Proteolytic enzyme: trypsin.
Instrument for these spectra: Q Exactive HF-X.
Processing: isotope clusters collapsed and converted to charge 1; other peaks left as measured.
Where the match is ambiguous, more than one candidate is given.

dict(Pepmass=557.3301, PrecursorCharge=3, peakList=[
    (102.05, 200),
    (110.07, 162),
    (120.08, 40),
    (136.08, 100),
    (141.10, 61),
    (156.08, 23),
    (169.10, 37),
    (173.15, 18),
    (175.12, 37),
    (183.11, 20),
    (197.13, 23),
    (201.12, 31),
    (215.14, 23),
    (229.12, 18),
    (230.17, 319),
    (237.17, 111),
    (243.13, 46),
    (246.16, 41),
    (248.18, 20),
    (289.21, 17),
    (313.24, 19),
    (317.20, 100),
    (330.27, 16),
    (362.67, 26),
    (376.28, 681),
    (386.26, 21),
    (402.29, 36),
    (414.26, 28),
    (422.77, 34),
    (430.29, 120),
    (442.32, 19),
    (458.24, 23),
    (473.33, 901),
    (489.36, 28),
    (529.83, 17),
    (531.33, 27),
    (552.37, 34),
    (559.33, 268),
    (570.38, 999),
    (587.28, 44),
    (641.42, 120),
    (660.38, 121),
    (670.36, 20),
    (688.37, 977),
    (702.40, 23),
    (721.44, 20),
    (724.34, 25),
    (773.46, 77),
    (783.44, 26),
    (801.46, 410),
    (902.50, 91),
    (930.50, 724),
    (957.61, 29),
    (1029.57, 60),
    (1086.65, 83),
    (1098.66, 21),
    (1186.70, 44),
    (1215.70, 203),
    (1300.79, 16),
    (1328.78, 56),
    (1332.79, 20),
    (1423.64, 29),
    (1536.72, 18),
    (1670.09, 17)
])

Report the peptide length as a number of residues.
Residues: 11.

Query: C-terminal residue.
It is lysine (K).

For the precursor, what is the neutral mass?
Result 1668.968 Da; calc: (m/z − 1.00728) × 3.

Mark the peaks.
376.28: y1 +K(+229.16)
473.33: y2 +P
237.17: y2++
570.38: y3 +P
641.42: y4 +A
317.20: b1 +(+229.16)-S
430.29: b2 +I
559.33: b3 +E
688.37: b4 +E
801.46: b5 +I
930.50: b6 +E
1029.57: b7 +V
552.37: y3-H2O
670.36: b4-H2O
783.44: b5-H2O
289.21: a1
402.29: a2
531.33: a3
660.38: a4
773.46: a5
902.50: a6
141.10: int. AP-CO
169.10: int. AP
201.12: int. EV-CO
215.14: int. IE-CO
229.12: int. EV
243.13: int. IE
102.05: E immonium
230.17: whole tag

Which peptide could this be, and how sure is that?
(+229.16)-SIEEIEVAPPK(+229.16) (very strong, 99%)